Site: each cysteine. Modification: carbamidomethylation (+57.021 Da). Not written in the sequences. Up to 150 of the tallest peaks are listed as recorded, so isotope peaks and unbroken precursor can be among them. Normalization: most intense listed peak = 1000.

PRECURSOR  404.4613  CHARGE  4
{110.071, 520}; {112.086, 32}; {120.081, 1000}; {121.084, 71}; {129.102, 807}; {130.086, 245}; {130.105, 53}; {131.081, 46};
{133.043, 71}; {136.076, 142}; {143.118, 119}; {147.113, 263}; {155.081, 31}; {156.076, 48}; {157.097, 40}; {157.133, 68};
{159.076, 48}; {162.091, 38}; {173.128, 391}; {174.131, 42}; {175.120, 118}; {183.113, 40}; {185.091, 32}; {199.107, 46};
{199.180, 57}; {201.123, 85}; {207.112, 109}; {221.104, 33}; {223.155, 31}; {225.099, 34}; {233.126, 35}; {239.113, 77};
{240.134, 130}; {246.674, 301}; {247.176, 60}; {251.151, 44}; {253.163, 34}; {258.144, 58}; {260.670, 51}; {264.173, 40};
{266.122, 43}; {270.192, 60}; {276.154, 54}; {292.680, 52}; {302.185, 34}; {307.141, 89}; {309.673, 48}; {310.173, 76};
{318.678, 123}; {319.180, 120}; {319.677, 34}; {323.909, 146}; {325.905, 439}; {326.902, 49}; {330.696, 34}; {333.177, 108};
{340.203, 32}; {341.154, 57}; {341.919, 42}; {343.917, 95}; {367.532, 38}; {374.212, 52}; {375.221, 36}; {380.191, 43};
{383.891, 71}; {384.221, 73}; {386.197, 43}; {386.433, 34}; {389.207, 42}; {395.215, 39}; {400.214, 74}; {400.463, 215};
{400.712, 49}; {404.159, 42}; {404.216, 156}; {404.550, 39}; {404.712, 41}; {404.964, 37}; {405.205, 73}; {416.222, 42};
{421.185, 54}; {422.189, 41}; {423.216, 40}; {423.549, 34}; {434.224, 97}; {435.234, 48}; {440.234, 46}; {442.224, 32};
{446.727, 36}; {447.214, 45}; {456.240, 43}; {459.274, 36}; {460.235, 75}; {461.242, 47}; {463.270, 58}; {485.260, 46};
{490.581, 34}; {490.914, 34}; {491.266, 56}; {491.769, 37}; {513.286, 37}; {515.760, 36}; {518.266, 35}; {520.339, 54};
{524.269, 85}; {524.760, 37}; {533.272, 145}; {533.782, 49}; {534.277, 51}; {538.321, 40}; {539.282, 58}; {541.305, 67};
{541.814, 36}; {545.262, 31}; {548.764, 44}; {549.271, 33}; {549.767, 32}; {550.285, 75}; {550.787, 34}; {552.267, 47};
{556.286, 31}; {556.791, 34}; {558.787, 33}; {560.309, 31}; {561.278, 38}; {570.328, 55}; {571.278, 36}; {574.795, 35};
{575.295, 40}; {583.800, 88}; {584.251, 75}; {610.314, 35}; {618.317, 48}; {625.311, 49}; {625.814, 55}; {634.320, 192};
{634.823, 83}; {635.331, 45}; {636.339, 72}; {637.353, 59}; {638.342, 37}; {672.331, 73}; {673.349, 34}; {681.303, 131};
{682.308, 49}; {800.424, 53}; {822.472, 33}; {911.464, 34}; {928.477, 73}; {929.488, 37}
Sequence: FSLTTHQKTHTGEK
Confidence: 0.99
Elemental formula: C70H111N21O23
Calculated monoisotopic mass: 1613.8162 Da
Precursor error: -0.0 ppm
Share of listed intensity explained: 39%
Bonds covered: 11 of 13
Order not fixed by the main ion series: F1-L3
Labelled peaks:
147.113 → y1
276.154 → y2
333.177 → y3
434.224 → y4
571.278 → y5
672.331 → y6
800.424 → y7
928.477 → y8
533.272 → y9++
583.800 → y10++
634.320 → y11++
423.216 → y11+++
550.285 → b5
129.102 → y1-H2O
130.086 → y1-NH3
258.144 → y2-H2O
416.222 → y4-H2O
911.464 → y8-NH3
456.240 → y8-NH3++
524.269 → y9-H2O++
524.760 → y9-NH3++
574.795 → y10-H2O++
575.295 → y10-NH3++
625.311 → y11-H2O++
625.814 → y11-NH3++
207.112 → a2
110.071 → imm(H)
120.081 → imm(F)
121.084 → imm(F) isotope
130.105 → y1-H2O isotope
423.549 → y11+++ isotope
634.823 → y11++ isotope
929.488 → y8 isotope

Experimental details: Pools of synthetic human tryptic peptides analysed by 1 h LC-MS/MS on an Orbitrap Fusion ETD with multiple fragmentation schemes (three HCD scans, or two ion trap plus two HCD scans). Experimental condition: run type: standard. The method of fragmentation was HCD. The peptides are synthetic standards.